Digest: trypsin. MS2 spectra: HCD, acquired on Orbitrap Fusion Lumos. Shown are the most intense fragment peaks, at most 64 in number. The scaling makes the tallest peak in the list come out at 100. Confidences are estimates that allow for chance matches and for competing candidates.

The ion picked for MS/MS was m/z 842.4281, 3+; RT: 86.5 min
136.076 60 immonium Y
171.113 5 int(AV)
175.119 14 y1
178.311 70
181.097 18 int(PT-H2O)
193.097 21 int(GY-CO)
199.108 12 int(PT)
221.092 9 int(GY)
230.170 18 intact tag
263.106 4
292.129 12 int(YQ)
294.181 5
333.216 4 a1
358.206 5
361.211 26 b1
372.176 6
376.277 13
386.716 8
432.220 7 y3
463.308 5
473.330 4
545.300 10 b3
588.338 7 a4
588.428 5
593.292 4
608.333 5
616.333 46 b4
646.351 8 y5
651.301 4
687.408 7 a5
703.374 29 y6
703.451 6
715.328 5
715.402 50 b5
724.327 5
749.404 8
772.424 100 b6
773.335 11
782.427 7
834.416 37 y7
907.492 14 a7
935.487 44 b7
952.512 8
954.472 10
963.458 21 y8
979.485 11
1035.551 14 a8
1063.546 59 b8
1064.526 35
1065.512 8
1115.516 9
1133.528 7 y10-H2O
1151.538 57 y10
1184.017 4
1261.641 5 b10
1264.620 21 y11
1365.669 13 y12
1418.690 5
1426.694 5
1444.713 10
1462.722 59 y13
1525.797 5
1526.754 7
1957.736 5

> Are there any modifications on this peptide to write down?
Yes. To be listed: a TMT 6/10/11-plex tag on the N-terminus.

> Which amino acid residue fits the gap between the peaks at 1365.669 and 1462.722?
Gap: 97.053 | Match: proline (P) | Residue mass: 97.053

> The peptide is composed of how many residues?
The peptide has 21 residues.

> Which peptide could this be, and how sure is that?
{"[TMT6plex]-MPSAVGYQPTLSTEMGTLQER": "near certain, 99%"}